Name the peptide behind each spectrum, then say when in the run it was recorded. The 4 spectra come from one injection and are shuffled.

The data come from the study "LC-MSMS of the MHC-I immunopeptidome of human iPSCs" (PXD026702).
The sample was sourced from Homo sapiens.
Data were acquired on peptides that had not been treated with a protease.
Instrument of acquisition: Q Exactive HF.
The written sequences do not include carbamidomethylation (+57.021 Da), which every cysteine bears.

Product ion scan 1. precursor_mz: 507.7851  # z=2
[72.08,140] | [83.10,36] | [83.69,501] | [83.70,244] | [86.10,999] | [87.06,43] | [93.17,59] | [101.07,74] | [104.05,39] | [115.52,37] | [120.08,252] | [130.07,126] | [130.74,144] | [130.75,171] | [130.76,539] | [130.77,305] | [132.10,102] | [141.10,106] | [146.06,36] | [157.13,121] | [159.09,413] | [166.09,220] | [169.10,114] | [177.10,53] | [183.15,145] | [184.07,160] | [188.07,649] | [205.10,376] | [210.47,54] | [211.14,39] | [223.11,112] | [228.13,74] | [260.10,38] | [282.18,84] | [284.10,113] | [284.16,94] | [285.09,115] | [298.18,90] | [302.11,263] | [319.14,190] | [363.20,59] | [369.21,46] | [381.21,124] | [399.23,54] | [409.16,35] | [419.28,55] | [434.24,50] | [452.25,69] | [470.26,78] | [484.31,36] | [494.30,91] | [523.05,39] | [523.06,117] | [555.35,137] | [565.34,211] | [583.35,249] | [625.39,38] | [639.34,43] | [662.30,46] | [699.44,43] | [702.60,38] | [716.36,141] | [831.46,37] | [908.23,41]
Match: APLSTIINW, probability 0.99
Assigned peaks:
- y1 +W, 205.10
- y2 +N, 319.14
- b2 +AP, 169.10
- b3 +L, 282.18
- b4 +S, 369.21
- b5 +T, 470.26
- b6 +I, 583.35
- y2-17, 302.11
- y6-17, 716.36
- b5-18, 452.25
- b6-18, 565.34
- a2, 141.10
- a6, 555.35
- int PLS, 298.18
- int PLST, 399.23
- int PLSTII, 625.39
- imm. L/I, 86.10
- imm. N, 87.06
- imm. W, 159.09
Recorded at 86.5 min

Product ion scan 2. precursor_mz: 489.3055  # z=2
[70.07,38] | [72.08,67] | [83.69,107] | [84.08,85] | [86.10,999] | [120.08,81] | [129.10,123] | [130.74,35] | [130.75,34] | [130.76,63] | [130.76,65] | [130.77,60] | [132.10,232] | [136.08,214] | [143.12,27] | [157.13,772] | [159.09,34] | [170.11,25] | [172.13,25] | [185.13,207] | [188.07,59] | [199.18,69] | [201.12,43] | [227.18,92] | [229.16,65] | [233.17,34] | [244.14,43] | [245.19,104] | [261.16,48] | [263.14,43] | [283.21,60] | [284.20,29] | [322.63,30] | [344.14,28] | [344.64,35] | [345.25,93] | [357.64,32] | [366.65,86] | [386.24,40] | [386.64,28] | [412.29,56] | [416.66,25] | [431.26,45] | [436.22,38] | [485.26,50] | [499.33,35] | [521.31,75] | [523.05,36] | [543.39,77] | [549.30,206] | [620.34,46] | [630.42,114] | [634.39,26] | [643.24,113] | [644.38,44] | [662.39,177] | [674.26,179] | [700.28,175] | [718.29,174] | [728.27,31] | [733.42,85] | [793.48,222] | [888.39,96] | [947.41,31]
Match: ALYSKGILL, probability 0.99
Assigned peaks:
- y1 +L, 132.10
- y2 +L, 245.19
- y5 +KGI, 543.39
- y6 +S, 630.42
- y7 +Y, 793.48
- b2 +AL, 185.13
- b6, 620.34
- b7 +I, 733.42
- y2-18, 227.18
- a2, 157.13
- int GIL, 284.20
- int SKGI, 386.24
- int KGIL, 412.29
- int YSKG, 436.22
- imm. K-17, 84.08
- imm. L/I, 86.10
- imm. Y, 136.08
Recorded at 71.9 min

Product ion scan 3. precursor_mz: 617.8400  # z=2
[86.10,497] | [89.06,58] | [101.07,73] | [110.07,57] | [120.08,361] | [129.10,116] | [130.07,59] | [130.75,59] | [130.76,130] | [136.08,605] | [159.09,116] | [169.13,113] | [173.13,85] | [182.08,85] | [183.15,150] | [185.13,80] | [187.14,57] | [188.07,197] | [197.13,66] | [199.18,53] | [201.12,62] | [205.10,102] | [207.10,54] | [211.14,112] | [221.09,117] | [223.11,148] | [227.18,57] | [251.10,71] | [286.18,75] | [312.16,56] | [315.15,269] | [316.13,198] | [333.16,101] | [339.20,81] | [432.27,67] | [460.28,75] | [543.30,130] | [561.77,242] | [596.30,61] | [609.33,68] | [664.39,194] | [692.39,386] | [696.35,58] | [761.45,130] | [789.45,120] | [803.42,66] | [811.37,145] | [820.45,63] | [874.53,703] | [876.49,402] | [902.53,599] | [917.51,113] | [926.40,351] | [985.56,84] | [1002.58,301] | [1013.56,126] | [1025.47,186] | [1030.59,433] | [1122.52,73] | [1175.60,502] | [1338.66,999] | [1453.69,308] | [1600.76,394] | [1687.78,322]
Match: RKFPYPLQW, probability 0.99
Assigned peaks:
- y1 +W, 205.10
- y2 +Q, 333.16
- y4 +PL, 543.30
- y6 +PY, 803.42
- b3 +RKF, 432.27
- b5 +PY, 692.39
- b6 +P, 789.45
- b7 +L, 902.53
- b8 +Q, 1030.59
- y2-18, 315.15
- y2-17, 316.13
- b8-17, 1013.56
- a5, 664.39
- a6, 761.45
- a7, 874.53
- prec-17(2+), 609.33
- int PLQ, 339.20
- imm. L/I, 86.10
- imm. Q, 101.07
- imm. F, 120.08
- imm. Y, 136.08
- imm. W, 159.09
Further peaks fit a co-eluting peptide: LPVDDTSFRW/2 at m/z 618.31, with b2 211.14, y5 696.35, y6 811.37, y7 926.40, y8 1025.47, y9 1122.52
Recorded at 74.4 min

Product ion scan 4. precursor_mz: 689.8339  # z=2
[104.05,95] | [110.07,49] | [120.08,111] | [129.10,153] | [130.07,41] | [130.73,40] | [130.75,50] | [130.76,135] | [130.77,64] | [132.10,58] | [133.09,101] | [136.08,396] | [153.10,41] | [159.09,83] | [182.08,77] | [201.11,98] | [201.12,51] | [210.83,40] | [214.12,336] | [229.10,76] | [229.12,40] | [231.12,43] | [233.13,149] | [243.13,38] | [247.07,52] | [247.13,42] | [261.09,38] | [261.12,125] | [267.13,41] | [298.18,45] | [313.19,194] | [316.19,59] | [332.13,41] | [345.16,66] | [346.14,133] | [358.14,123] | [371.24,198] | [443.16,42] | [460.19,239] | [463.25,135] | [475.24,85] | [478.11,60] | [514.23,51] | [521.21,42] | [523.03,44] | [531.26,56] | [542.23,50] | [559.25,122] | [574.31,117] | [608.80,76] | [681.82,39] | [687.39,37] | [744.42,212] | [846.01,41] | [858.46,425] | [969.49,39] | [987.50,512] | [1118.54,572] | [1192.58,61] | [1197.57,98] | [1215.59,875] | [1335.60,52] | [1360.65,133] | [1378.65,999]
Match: YPMENGIVRNW, probability 0.99
Assigned peaks:
- y3 +RNW, 475.24
- y4 +V, 574.31
- y5 +I, 687.39
- y6 +G, 744.42
- y7 +N, 858.46
- y8 +E, 987.50
- y9 +M, 1118.54
- y10 +P, 1215.59
- b2 +YP, 261.12
- b4 +ME, 521.21
- y8-18, 969.49
- a2, 233.13
- prec, 1378.65
- int PM-28, 201.11
- int PM, 229.10
- int ME, 261.09
- int PME, 358.14
- imm. M, 104.05
- imm. Y, 136.08
- imm. W, 159.09
Recorded at 67.2 min